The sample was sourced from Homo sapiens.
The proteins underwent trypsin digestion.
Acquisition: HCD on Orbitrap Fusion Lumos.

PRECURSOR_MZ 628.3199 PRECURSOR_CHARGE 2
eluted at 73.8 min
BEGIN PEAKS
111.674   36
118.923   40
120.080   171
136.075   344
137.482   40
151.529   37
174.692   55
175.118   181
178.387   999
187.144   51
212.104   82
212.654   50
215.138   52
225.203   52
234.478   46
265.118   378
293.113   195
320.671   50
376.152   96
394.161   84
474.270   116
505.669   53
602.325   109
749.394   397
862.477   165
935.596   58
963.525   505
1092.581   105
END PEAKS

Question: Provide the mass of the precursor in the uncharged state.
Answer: Using (m/z − 1.00728) × 2, the mass is 1254.625 Da.

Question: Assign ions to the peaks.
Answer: 175.12 (y(1) +R), 474.27 (y(4) +ALD), 602.33 (y(5) +Q), 749.39 (y(6) +F), 862.48 (y(7) +L), 963.53 (y(8) +T), 293.11 (b(2) +YE), 394.16 (b(3) +T), 376.15 (b(3)-H2O), 265.12 (a(2)), 187.14 (TL-CO internal), 215.14 (TL internal), 120.08 (immonium F), 136.08 (immonium Y)

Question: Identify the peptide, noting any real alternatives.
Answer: YETLFQALDR (99%)

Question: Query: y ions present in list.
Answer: y1, y4, y5, y6, y7 and y8.

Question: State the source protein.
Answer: Mitochondrial adenyl nucleotide antiporter SLC25A24 (SLC25A24, Q6NUK1), residues 24 to 33.